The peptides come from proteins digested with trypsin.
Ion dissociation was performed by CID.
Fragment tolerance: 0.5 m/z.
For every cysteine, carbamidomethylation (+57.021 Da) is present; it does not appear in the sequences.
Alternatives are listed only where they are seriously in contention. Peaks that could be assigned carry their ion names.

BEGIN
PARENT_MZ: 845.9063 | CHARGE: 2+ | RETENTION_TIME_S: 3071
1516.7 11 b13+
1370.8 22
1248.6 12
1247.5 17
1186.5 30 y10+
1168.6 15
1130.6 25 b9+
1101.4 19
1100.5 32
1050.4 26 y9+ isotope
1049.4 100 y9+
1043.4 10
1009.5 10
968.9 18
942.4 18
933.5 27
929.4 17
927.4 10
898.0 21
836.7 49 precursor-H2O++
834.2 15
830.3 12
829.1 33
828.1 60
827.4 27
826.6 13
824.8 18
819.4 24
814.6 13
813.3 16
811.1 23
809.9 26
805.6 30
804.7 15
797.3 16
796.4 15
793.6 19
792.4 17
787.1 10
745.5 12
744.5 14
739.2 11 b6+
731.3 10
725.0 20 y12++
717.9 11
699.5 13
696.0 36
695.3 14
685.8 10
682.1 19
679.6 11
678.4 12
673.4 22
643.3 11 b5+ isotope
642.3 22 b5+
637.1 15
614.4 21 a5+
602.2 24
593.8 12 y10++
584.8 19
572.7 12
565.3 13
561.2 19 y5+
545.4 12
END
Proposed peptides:
1) LEYVHPYLDGVDDR (prob. 99%)
Modifications: none; Formula: C76H111N19O25; Precursor mass error: -1.1 ppm; Explained intensity: 28%; Cleavages seen: 6 of 13; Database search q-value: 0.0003; Neutral mass: 1689.798 Da